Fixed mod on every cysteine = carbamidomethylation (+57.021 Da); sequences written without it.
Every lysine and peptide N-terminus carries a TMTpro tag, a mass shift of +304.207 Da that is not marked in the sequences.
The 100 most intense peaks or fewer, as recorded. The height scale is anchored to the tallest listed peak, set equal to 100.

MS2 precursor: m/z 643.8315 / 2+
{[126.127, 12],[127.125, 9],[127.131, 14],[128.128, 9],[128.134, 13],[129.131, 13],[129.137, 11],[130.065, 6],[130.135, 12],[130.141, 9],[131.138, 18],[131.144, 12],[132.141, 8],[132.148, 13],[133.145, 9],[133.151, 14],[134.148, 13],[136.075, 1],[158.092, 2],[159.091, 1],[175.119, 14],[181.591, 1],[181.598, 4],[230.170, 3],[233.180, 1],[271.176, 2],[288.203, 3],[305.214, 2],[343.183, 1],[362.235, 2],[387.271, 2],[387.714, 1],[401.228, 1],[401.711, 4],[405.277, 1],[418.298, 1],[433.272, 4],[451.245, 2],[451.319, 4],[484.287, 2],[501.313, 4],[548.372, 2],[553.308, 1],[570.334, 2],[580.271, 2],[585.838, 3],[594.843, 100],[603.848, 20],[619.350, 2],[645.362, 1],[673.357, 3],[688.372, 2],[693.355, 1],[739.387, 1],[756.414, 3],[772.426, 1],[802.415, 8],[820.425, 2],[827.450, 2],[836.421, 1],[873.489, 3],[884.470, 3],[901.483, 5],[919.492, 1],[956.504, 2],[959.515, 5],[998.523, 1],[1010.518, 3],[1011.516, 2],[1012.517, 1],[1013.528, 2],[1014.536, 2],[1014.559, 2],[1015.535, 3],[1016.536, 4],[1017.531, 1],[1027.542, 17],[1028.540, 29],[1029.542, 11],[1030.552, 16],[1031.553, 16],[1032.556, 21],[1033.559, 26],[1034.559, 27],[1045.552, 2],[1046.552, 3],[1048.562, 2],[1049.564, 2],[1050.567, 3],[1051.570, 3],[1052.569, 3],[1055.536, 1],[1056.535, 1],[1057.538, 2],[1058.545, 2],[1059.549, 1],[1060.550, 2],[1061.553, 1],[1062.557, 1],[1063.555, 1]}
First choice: GAWS[Phospho]NVLR
Conf.: secure, 99%
Could also be: none
Theoretical neutral mass: 1285.6505 Da
Bonds covered: 7 of 7
Residues the ladder does not order: none
Identified fragments: 126.127 -> tag reporter, 127.125 -> tag reporter, 127.131 -> tag reporter, 128.128 -> tag reporter, 128.134 -> tag reporter, 129.131 -> tag reporter, 129.137 -> tag reporter, 130.135 -> tag reporter, 130.141 -> tag reporter, 131.138 -> tag reporter, 131.144 -> tag reporter, 132.141 -> tag reporter, 132.148 -> tag reporter, 133.145 -> tag reporter, 133.151 -> tag reporter, 134.148 -> tag reporter, 158.092 -> y1-NH3, 159.091 -> immonium W, 175.119 -> y1, 271.176 -> y2-NH3, 288.203 -> y2, 305.214 -> whole tag, 362.235 -> b1, 387.271 -> y3, 405.277 -> a2, 433.272 -> b2, 484.287 -> y4-NH3, 501.313 -> y4, 570.334 -> y5-H3PO4, 594.843 -> precursor-H3PO4++, 619.350 -> b3, 688.372 -> b4-H3PO4, 756.414 -> y6-H3PO4, 802.415 -> b5-H3PO4, 827.450 -> y7-H3PO4, 901.483 -> b6-H3PO4, 1014.559 -> b7-H3PO4

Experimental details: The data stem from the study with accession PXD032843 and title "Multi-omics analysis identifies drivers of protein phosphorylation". The sample comes from Mus musculus. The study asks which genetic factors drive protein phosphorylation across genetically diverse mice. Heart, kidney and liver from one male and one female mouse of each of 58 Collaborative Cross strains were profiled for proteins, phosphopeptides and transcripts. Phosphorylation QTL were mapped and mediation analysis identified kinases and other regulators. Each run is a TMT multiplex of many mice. Sample conditions: strain: Collaborative Cross strains (mixed in multiplex); material: heart; treatment: fasted 6 hours; extract: Fe-NTA phosphopeptide enrichment; multiplexed samples: male and female mice of 58 Collaborative Cross strains plus pooled reference. The peptides result from digestion with trypsin. How were the ions fragmented? By HCD.